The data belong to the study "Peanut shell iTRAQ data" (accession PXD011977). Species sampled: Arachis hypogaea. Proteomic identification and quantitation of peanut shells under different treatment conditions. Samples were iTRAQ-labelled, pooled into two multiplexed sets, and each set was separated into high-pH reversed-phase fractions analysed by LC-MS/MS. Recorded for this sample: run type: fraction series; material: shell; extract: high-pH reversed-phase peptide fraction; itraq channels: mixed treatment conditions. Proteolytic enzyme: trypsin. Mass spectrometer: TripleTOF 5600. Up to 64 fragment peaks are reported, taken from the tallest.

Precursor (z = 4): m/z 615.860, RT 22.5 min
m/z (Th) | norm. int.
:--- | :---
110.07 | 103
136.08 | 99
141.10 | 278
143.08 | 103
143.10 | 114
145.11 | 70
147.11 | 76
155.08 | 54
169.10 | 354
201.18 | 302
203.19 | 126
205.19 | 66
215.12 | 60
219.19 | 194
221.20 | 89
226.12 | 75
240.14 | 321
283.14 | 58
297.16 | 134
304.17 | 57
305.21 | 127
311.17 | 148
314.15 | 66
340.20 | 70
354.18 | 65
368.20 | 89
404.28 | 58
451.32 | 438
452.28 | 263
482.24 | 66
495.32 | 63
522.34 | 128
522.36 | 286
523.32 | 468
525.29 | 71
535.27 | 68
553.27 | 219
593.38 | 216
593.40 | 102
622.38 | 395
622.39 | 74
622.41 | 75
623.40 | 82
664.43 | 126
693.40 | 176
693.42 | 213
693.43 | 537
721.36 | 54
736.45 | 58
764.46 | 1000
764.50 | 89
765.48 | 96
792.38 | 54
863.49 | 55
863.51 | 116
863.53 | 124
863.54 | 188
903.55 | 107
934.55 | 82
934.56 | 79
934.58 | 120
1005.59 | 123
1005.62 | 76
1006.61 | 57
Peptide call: (itraq8)-FAVAAVAAPAAGAGGAPAAAAAK(itraq8)
Confidence: 0.99
Competing matches: none in contention
Modifications: an iTRAQ 8-plex tag on the N-terminus and an iTRAQ 8-plex tag on K23; Molecular formula: C97[13C]14H182N30[15N]2O30; Calculated mass: 2459.4110 Da; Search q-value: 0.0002; Species: Arachis hypogaea; Residues the ladder does not order: P9-A16, P17-A19
Assigned peaks:
b5 764.46
b2 523.32
y1 451.32
y2 522.36
b1 452.28
b4 693.42
int. AAPA 311.17
int. PAAG 297.16
y4 664.43
b6 863.53
b8 1005.59
y7 903.55
y3 593.40
b7 934.56
b3 622.39
a2 495.32
int. GGAP 283.14